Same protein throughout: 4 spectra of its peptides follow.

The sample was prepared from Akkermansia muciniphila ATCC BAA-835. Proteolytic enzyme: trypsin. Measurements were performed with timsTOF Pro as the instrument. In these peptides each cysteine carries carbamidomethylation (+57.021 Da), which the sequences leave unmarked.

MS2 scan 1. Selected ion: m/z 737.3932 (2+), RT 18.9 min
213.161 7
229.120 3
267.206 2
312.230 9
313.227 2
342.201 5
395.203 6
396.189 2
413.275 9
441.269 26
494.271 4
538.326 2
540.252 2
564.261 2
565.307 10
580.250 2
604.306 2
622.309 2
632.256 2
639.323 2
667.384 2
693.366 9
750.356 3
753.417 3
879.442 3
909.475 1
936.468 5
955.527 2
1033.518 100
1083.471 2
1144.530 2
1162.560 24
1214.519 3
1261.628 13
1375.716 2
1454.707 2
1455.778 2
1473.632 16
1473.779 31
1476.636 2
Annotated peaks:
- 395.203: y3 +YGR
- 494.271: y4 +V
- 565.307: y5 +A
- 693.366: y6 +Q
- 879.442: y7 +W
- 936.468: y8 +G
- 1033.518: y9 +P
- 1162.560: y10 +E
- 1261.628: y11 +V
- 213.161: b2 +VL
- 312.230: b3 +V
- 441.269: b4 +E
- 538.326: b5 +P
- 909.475: b8 +GWQ
- 622.309: y11-H2O^2+
- 413.275: a4
- 1473.779: prec
- 229.120: internal-VE
- 342.201: internal-LVE
- 540.252: internal-PGWQA
- 639.323: internal-PGWQAV
Likeliest peptide: VLVEPGWQAVYGR
Confidence: confident

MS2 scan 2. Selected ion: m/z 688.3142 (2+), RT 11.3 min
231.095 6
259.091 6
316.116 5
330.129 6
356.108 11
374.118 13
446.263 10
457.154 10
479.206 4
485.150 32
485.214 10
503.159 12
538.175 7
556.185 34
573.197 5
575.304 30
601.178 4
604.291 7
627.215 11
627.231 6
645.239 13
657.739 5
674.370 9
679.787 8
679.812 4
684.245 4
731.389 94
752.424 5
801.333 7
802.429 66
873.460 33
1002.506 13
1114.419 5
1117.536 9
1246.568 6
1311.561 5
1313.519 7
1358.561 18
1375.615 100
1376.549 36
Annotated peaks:
- 446.263: y4
- 575.304: y5 +E
- 674.370: y6 +V
- 731.389: y7 +G
- 802.429: y8 +A
- 873.460: y9 +A
- 1002.506: y10 +E
- 1117.536: y11 +D
- 1246.568: y12 +E
- 259.091: b2 +EE
- 374.118: b3 +D
- 503.159: b4 +E
- 645.239: b6 +AA
- 801.333: b8 +GV
- 356.108: b3-H2O
- 485.150: b4-H2O
- 556.185: b5-H2O
- 627.231: b6-H2O
- 684.245: b7-H2O
- 231.095: a2
- 679.812: prec-NH3^2+
- 1375.615: prec
- 330.129: internal-EEA
Likeliest peptide: EEDEAAGVEEAVK
Confidence: confident

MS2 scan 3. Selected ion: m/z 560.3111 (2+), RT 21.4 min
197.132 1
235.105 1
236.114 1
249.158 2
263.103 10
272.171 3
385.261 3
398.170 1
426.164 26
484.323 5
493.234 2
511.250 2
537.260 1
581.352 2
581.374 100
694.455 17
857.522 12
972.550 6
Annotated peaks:
- 272.171: y2 +PR
- 385.261: y3 +I
- 484.323: y4 +V
- 581.374: y5 +P
- 694.455: y6 +L
- 857.522: y7 +Y
- 972.550: y8 +D
- 263.103: b2 +FD
- 426.164: b3 +Y
- 235.105: a2
- 398.170: a3
Likeliest peptide: FDYLPVIPR
Confidence: confident

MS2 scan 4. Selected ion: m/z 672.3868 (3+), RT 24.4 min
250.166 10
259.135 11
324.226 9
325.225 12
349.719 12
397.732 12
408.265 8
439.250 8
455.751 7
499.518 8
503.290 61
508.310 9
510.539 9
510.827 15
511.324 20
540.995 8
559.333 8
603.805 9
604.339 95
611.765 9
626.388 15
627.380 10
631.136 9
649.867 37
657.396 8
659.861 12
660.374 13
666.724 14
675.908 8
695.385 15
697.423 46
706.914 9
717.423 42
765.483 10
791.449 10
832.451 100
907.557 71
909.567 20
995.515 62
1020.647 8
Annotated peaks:
- 503.290: y4
- 604.339: y5 +T
- 717.423: y6 +L
- 832.451: y7 +D
- 995.515: y8 +Y
- 659.861: y11^2+ +PLL
- 695.385: y12^2+ +A
- 325.225: b3 +KPV
- 626.388: b6 +TTV
- 697.423: b7 +A
- 907.557: b9 +PL
- 1020.647: b10 +L
- 510.827: b10^2+
- 649.867: b12^2+ +YD
- 408.265: b4-H2O
- 791.449: b15-H2O^2+
- 666.724: prec-NH3^3+
- 324.226: internal-PLL
Likeliest peptide: KPVTTVAPLLYDLTSLQR
Confidence: confident

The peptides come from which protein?
DNA topoisomerase (Amuc_0898, B2UQJ6).

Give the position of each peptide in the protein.
FDYLPVIPR (69-77), KPVTTVAPLLYDLTSLQR (285-302), VLVEPGWQAVYGR (451-463), EEDEAAGVEEAVK (718-730).

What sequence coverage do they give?
Of the 869 residues in the protein, the peptides cover 53, or 6%.